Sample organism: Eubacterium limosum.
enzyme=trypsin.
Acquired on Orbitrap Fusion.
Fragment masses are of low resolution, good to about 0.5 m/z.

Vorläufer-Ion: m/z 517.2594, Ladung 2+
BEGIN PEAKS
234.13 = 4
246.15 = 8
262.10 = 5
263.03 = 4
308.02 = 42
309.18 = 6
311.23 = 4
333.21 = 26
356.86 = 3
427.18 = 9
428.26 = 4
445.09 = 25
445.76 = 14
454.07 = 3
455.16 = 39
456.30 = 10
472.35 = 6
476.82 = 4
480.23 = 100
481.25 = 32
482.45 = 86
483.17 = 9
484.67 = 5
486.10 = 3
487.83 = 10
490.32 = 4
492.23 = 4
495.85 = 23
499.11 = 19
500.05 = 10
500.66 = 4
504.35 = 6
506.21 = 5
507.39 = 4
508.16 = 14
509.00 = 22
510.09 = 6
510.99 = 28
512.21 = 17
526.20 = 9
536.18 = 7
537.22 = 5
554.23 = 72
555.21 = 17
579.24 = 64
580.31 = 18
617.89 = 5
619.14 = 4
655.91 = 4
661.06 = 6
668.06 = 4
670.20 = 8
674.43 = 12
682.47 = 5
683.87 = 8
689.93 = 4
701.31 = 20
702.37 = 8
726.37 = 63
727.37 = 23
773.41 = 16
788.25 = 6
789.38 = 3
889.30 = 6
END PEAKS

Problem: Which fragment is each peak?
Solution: 246.15: y2 | 308.02: b3 | 333.21: y3 | 427.18: a4 | 455.16: b4 | 456.30: b4 isotope | 480.23: y4 | 481.25: y4 isotope | 508.16: precursor-H2O²⁺ | 526.20: a5 | 536.18: b5-H2O | 554.23: b5 | 555.21: b5 isotope | 579.24: y5 | 580.31: y5 isotope | 701.31: b6 | 702.37: b6 isotope | 726.37: y6 | 727.37: y6 isotope | 788.25: b7 | 789.38: b7 isotope

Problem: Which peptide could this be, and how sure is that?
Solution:
1. SGYFVFSAR	99%

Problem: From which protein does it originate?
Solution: 2-oxoacid:ferredoxin oxidoreductase subunit alpha (B2M23_11700, A0AAC9QUZ5), residues 28 to 36 (other genes whose proteins hold it: 2).

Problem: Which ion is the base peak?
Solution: The ion at m/z 480.23 is y4, corresponding to the last 4 residues (FSAR), charge 1+.

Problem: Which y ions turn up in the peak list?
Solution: y2, y3, y4, y5 and y6.